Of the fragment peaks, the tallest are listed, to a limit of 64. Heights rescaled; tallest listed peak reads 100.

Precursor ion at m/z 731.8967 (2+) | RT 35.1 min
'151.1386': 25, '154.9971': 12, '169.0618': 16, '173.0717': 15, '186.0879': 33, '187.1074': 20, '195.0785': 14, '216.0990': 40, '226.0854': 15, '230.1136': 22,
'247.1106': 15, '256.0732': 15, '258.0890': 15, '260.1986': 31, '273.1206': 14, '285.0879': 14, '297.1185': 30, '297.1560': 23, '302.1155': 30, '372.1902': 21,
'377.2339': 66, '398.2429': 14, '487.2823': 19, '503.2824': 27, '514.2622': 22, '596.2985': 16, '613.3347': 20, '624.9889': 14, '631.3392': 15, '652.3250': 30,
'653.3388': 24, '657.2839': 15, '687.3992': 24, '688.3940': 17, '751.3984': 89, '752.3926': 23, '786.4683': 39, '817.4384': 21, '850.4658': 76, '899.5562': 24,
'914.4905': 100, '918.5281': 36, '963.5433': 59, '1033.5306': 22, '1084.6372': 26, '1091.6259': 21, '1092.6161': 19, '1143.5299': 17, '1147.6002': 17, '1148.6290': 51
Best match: VSQGQLVVM[Oxidation]QPEK[Label:2H(4)]
Assignment confidence: very strong
Chemical formula: C62H103[2H]4N17O21S
Error: -0.7 ppm
Explained intensity: 49%
Backbone bonds with an ion: 9 of 12
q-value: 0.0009
Precursor neutral mass: 1461.779 Da
Stretches of unproven order: V1-S2, M9-Q10, P11-E12
Marked peaks: 151.1386: y1 | 187.1074: b2 | 273.1206: int. SQG | 297.1560: b3-H2O | 372.1902: b4 | 377.2339: y3 | 398.2429: int. GQLV | 487.2823: y4-H2O | 596.2985: b6-NH3 | 613.3347: b6 | 652.3250: y5 | 687.3992: y6-CH4SO | 751.3984: y6 | 786.4683: y7-CH4SO | 850.4658: y7 | 899.5562: y8-CH4SO | 963.5433: y8 | 1084.6372: y10-CH4SO | 1091.6259: y9 | 1148.6290: y10

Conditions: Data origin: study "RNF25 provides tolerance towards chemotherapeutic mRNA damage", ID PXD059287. The biological material was derived from Homo sapiens. Sample conditions: strain: HAP1; material: cells; dose: 5 µM; time: 4 hours; extract: diGly (ubiquitin remnant) peptide enrichment. The enzyme used for digestion was trypsin. Tandem mass spectra were obtained on Q Exactive Plus by means of HCD fragmentation.